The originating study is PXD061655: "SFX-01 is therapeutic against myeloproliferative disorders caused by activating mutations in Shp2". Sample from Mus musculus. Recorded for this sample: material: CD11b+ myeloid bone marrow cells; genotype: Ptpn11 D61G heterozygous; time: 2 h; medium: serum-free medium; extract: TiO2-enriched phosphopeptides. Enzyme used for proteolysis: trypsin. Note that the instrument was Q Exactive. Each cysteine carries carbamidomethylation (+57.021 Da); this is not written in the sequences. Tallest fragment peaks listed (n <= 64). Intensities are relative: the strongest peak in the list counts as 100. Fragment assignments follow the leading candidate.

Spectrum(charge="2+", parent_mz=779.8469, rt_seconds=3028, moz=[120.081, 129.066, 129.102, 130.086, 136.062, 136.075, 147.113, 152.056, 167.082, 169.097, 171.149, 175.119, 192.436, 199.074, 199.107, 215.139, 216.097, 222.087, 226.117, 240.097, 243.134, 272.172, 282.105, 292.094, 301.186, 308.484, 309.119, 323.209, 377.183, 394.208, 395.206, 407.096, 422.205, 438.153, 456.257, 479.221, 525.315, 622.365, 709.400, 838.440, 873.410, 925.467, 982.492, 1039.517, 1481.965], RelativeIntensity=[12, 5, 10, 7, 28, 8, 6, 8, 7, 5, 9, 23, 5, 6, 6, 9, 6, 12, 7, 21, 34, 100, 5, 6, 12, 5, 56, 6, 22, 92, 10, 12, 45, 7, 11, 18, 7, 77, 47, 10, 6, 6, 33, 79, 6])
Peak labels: 175.12 y1; 272.17 y2; 525.32 y5; 622.37 y6; 709.40 y7; 838.44 y8; 925.47 y9; 982.49 y10; 1039.52 y11; 240.10 b2; 407.10 b3; 222.09 b2-H2O; 309.12 b3-H3PO4; 422.21 b4-H3PO4; 479.22 b5-H3PO4
Best candidate: [-17.0265]-QQS[+79.9663]LGGSESPGPVPR (prob. 0.99)
PTMs: cyclisation to pyroglutamate on the N-terminus and phosphorylation on S3 | Monoisotopic mass: 1557.6825 Da | Bonds covered: 11 of 14 | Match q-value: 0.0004 | From protein: FHF complex subunit HOOK-interacting protein 1B (Fhip1b, Q3U2I3) | Protein positions: 508-522 | Protein's organism: Mus musculus | Precursor neutral mass: 1557.679 Da | Order not fixed by the main ion series: Q1-Q2, G11-V13